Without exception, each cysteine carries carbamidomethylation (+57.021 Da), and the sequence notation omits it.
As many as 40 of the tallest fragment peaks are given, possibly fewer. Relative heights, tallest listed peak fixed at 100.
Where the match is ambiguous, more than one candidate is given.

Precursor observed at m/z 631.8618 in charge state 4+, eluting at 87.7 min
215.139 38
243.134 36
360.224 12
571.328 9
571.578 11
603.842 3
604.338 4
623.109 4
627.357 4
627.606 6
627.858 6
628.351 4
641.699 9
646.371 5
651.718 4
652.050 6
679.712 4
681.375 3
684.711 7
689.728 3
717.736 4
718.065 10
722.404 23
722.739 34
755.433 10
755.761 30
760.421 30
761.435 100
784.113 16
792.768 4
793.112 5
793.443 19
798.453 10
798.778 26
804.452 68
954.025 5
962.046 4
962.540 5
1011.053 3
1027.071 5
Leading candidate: IEISELNRVIQRLRSEIDNVK
P(correct): 90%
Source protein: Keratin, type II cytoskeletal 1 (KRT1, P04264) | Organism: Homo sapiens | Observed mass: 2523.418 Da | Stretches of unproven order: I3-E5, L6-E16, I17-D18
Matched peaks: 215.139 (a2) | 243.134 (b2) | 360.224 (y3) | 571.328 (y19++++) | 571.578 (y19++++ isotope) | 627.357 (parent-H2O++++) | 627.606 (parent-NH3++++) | 627.858 (parent-NH3++++ isotope) | 646.371 (b16+++) | 651.718 (y16+++) | 652.050 (y16+++ isotope) | 722.404 (b18+++) | 722.739 (b18+++ isotope) | 760.421 (b19+++) | 761.435 (y19+++) | 793.443 (b20+++) | 804.452 (y20+++)

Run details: The sample was sourced from Homo sapiens. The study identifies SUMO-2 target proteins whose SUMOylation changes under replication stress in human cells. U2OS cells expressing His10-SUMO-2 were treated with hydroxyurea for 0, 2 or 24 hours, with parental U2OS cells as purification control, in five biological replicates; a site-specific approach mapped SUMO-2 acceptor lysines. Conditions of this sample: strain: U2OS; treatment: untreated; time: 0 h; extract: His10-SUMO-2 conjugate purification (denaturing). The protease used was trypsin. Ions fragmented via HCD.